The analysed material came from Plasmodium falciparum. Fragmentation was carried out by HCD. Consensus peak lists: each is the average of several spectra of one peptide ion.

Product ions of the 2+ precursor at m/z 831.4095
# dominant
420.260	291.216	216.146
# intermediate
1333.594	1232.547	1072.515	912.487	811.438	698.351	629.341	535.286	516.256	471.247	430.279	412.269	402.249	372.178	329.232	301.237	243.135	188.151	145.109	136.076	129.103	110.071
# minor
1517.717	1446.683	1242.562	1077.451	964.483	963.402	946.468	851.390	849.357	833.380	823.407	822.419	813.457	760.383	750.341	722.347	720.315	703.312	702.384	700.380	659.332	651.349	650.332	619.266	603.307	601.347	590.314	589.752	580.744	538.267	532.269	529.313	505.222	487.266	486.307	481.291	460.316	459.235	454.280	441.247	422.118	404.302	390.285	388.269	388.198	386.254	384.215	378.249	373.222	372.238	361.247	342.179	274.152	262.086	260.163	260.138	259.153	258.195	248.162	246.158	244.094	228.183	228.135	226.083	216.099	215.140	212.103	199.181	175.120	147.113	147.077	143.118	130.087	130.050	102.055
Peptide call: (itraq4)-AITC(cam)C(cam)TLYDEK(itraq4) (99%)
Mods: an iTRAQ 4-plex tag on the N-terminus, carbamidomethylation on C4, carbamidomethylation on C5 and an iTRAQ 4-plex tag on K11 | Theoretical neutral mass: 1660.8044 Da | Bond coverage: 10 of 10 | Order not shown by the fragments: none
Annotated peaks: 420.260 [y2], 291.216 [y1], 216.146 [b1], 145.109 [intact tag], 402.249 [y2-H2O], 329.232 [b2], 698.351 [y4], 188.151 [a1], 535.286 [y3], 1333.594 [y9], 412.269 [b3-H2O], 136.076 [imm. Y], 1072.515 [y7], 811.438 [y5], 1232.547 [y8], 301.237 [a2], 912.487 [y6], 430.279 [b3], 833.380 [b6-H2O], 851.390 [b6], 215.140 [internal-IT], 1242.562 [b9], 590.314 [b4], 750.341 [b5], 722.347 [a5], 102.055 [imm. E], 964.483 [b7], 422.118 [internal-TC(cam)C(cam)], 946.468 [b7-H2O], 1446.683 [y10], 262.086 [internal-TC(cam)], 823.407 [a6]